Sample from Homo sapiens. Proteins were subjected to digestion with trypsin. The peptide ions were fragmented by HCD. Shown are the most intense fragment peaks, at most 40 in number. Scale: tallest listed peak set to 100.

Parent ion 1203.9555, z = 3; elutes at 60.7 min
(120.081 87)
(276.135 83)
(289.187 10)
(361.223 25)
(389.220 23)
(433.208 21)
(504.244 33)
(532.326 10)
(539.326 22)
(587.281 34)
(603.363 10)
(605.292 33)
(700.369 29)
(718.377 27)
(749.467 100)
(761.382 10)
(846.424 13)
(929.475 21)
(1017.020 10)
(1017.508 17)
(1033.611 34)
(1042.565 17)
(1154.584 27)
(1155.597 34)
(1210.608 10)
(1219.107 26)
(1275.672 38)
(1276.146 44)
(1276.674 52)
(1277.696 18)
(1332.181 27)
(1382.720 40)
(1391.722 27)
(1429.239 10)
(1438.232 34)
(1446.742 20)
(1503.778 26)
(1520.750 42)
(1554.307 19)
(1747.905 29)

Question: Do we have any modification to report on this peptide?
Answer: No, none.

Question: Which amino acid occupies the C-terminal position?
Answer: Lysine (K).

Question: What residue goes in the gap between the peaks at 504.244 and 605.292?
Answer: With a residue mass of 101.048, threonine (T) matches the gap of 101.048.

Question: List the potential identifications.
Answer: AGFLDTLQTLLEFQADVNIEDNEGNLPLHLAAK
Confidence in the match: 99%
Alternatives: nothing close

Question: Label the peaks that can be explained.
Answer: y3 +AAK (289.187) | y5 +HL (539.326) | y7 +PL (749.467) | y10 +GNL (1033.611) | y13 +DNE (1391.722) | y14 +E (1520.750) | y16 +NI (1747.905) | y19++ +ADV (1017.020) | y21++ +FQ (1154.584) | y22++ +E (1219.107) | y24++ +LL (1332.181) | y25++ +T (1382.720) | y26++ +Q (1446.742) | b3 +AGF (276.135) | b4 +L (389.220) | b5 +D (504.244) | b6 +T (605.292) | b7 +L (718.377) | b8 +Q (846.424) | y22-NH3++ (1210.608) | y26-NH3++ (1438.232) | b6-H2O (587.281) | b7-H2O (700.369) | b9-H2O (929.475) | b10-H2O (1042.565) | a4 (361.223) | internal GFLD (433.208) | internal PLHLA (532.326) | internal PLHLAA (603.363) | immonium F (120.081)

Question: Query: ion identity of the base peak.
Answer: That's y7 at m/z 749.467, in other words the last 7 residues (PLHLAAK), charge 1+.

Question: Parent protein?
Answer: Cyclin-dependent kinase 4 inhibitor C (CDKN2C, P42773), residues 80 to 112.

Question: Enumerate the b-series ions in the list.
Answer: b3, b4, b5, b6, b7 and b8.

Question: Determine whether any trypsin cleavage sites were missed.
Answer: Zero missed sites.